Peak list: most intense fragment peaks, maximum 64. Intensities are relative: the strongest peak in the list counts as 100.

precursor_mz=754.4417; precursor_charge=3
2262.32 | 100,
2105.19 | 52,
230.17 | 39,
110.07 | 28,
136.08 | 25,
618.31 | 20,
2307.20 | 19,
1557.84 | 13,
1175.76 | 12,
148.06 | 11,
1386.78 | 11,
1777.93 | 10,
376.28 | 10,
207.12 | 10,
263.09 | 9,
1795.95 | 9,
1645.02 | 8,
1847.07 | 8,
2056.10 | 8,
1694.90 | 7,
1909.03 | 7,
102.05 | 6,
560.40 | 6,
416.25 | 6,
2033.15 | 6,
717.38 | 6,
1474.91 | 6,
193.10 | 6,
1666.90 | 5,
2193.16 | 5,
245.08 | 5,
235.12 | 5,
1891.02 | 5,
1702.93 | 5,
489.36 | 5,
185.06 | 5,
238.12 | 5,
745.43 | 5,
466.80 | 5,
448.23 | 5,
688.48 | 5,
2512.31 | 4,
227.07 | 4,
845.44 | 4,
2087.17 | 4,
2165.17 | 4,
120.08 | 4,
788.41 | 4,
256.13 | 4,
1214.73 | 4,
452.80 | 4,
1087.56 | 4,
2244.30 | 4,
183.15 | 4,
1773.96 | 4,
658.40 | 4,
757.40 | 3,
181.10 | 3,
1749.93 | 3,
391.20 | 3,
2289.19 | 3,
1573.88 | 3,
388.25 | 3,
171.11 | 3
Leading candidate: [+229.1629]-WSDVAGLEGAK[+229.1629]EALK[+229.1629], 90%
Modified residues: a TMT 6/10/11-plex tag on the N-terminus, a TMT 6/10/11-plex tag on K11 and a TMT 6/10/11-plex tag on K15
Molecular formula: C94[13C]12H172N21[15N]3O29
Calculated monoisotopic mass: 2260.3036 Da
Precursor mass error: -0.1 ppm
Intensity explained: 19%
Source protein: Vacuolar protein sorting-associated protein 4B (VPS4B, O75351)
Location: 133-147
Protein's organism: Homo sapiens
Observed mass: 2260.303 Da
Residues whose order the peaks leave open: S2-D3, L7-E8, G9-E12
Fragment ions: imm(E) at 102.05 | cleaved tag at 230.17 | y1+ at 376.28 | a1+ at 388.25 | b1+ at 416.25 | y2+ at 489.36 | y3+ at 560.40 | b3+ at 618.31 | b4+ at 717.38 | b5+ at 788.41 | b6+ at 845.44 | b8+ at 1087.56

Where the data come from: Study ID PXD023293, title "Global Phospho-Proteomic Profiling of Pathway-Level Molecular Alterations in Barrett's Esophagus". The sample analysed here came from Homo sapiens. Recorded for this sample: material: esophageal biopsy; multiplexed: Barrett's esophagus, paired adjacent normal and non-Barrett's control biopsies. enzyme=trypsin. Source instrument: Q Exactive HF-X. These are deconvoluted peaks, so an ion of higher charge, the precursor included, can appear at its 1+ m/z.